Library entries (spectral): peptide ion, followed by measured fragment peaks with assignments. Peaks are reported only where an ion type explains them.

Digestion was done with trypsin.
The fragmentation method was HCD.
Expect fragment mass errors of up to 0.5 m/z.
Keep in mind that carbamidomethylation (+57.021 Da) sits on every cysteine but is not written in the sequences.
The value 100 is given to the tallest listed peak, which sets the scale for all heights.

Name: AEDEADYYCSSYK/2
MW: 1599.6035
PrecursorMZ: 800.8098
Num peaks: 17
129.17 27 y1-H2O
136.00 38 Y immonium
147.08 37 y1
173.07 100 a2
201.03 89 b2
298.19 30 b3-H2O
310.19 35 y2
316.13 80 b3
397.16 54 y3
484.26 48 y4
627.22 26 y5-NH3
644.20 42 y5
645.08 21 y5 iso1
807.35 35 y6
970.38 20 y7
1085.32 32 y8
1156.43 24 y9
Est. probability: 99%

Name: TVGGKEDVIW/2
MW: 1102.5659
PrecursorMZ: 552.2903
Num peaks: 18
159.01 14 W immonium
173.13 80 a2
188.06 100 y1-NH3
201.10 11 b2
205.10 31 y1
258.10 4 b3
318.19 7 y2
344.08 9 b7²⁺
426.18 3 b5-NH3
443.16 4 b5
572.25 6 b6
687.25 18 b7
688.24 5 b7 iso1
768.32 5 b8-H2O
786.39 21 b8
787.40 7 b8 iso1
899.41 6 b9
903.32 4 y8
Est. probability: 99%